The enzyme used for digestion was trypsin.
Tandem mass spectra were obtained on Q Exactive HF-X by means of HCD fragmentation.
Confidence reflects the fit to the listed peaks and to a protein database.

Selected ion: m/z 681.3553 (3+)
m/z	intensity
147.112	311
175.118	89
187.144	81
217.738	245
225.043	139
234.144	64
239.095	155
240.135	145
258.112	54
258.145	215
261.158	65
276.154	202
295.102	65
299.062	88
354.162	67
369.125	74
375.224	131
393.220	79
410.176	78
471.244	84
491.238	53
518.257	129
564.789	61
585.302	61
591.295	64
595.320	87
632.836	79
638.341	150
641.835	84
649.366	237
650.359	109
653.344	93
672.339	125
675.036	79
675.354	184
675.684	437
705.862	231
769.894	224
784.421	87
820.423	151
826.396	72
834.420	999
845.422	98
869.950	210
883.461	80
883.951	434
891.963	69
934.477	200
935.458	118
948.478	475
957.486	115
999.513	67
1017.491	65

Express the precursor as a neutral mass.
Take the m/z, subtract 1.00728, multiply what remains by 3, and you get 2041.044 Da.

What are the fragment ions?
- y1, 147.112
- y2, 276.154
- y3, 375.224
- y15+++, 638.341
- b7++, 471.244
- b9++, 585.302
- b10++, 641.835
- b11++, 705.862
- b12++, 769.894
- b13++, 834.420
- b14++, 883.951
- b15++, 948.478
- y2-H2O, 258.145
- b3-H2O, 354.162
- b10-H2O++, 632.836
- p-H2O+++, 675.354
- p-NH3+++, 675.684

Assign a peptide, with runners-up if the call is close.
  EELERQRVELQQEVEK | 0.99